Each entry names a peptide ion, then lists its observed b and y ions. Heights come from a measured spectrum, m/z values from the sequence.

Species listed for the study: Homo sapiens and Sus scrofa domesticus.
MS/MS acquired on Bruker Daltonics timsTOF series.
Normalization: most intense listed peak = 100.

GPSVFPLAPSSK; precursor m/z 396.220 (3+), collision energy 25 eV
234.1448	13	y2
321.1768	69	y3
418.2296	100	y4
488.2504	59	b5
489.2667	49	y5
585.3031	71	b6
602.3508	97	y6
698.3872	67	b7
699.4036	99	y7

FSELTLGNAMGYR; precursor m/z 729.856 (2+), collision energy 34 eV
364.1503	39	b3
395.2037	59	y3
477.2344	37	b4
526.2442	52	y4
578.2820	7	b5
597.2814	66	y5
691.3661	39	b6
711.3243	54	y6
768.3458	100	y7
862.4305	34	b8
881.4298	59	y8
982.4775	37	y9
1095.5615	7	y10
1121.5295	63	b11
1224.6041	24	y11

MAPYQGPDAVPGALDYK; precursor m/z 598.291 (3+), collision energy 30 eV
310.1761	34	y2
382.2029	100	y7^2+
425.2031	67	y3
573.2955	31	y11^2+
591.2595	37	b5
609.3243	40	y5
648.2810	39	b6
666.3457	28	y6
763.3985	79	y7
860.3607	30	b8
931.3978	61	b9
933.5040	20	y9
1030.4662	25	b10

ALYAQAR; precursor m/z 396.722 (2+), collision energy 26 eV
246.1561	19	y2
348.1918	12	b3
374.2146	49	y3
445.2518	84	y4
608.3151	100	y5
721.3992	13	y6